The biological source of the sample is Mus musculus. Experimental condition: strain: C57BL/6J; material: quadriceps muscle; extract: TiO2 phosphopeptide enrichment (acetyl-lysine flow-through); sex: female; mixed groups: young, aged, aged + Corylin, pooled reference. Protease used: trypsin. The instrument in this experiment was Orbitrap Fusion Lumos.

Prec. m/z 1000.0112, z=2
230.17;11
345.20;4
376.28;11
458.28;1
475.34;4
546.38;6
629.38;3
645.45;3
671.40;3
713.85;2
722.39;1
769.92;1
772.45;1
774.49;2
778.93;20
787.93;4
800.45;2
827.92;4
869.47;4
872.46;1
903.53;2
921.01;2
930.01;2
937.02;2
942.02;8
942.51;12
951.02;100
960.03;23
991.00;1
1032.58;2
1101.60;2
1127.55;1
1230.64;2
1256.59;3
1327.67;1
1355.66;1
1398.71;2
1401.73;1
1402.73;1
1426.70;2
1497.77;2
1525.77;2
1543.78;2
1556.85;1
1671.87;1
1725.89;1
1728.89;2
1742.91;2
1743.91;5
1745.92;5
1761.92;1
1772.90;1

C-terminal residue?
Lysine (K)

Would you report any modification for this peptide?
Yes, it has a TMT 6/10/11-plex tag on the N-terminus, phosphorylation on S6 and a TMT 6/10/11-plex tag on K13.

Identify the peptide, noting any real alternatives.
{"(tmt)-DLGRES(ph)EEEVAVK(tmt)": "99%"}

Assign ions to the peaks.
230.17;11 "whole tag"
345.20;4 "b(1)"
376.28;11 "y(1)"
458.28;1 "b(2)"
475.34;4 "y(2)"
546.38;6 "y(3)"
629.38;3 "?"
645.45;3 "y(4)"
671.40;3 "b(4)"
713.85;2 "b(11)-H3PO4++"
722.39;1 "y(11)-H3PO4++"
769.92;1 "?"
772.45;1 "a(5)"
774.49;2 "y(5)"
778.93;20 "y(12)-H3PO4++"
787.93;4 "?"
800.45;2 "b(5)"
827.92;4 "y(12)++"
869.47;4 "b(6)-H3PO4"
872.46;1 "?"
903.53;2 "y(6)"
921.01;2 "?"
930.01;2 "?"
937.02;2 "?"
942.02;8 "?"
942.51;12 "?"
951.02;100 "parent-H3PO4++"
960.03;23 "?"
991.00;1 "parent-H2O++"
1032.58;2 "y(7)"
1101.60;2 "y(8)-H3PO4"
1127.55;1 "b(8)-H3PO4"
1230.64;2 "y(9)-H3PO4"
1256.59;3 "b(9)-H3PO4"
1327.67;1 "?"
1355.66;1 "b(10)-H3PO4"
1398.71;2 "?"
1401.73;1 "?"
1402.73;1 "?"
1426.70;2 "b(11)-H3PO4"
1497.77;2 "?"
1525.77;2 "b(12)-H3PO4"
1543.78;2 "?"
1556.85;1 "y(12)-H3PO4"
1671.87;1 "?"
1725.89;1 "?"
1728.89;2 "?"
1742.91;2 "?"
1743.91;5 "?"
1745.92;5 "?"
1761.92;1 "?"
1772.90;1 "?"

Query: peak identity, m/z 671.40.
Assignment for m/z 671.40: b(4), i.e. the first 4 residues (DLGR), charge 1+.

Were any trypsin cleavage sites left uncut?
Missed cleavage count: 1; located after R4.

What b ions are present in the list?
b1, b2, b4 and b5.

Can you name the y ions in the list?
y1, y2, y3, y4, y5, y6, y7 and y12.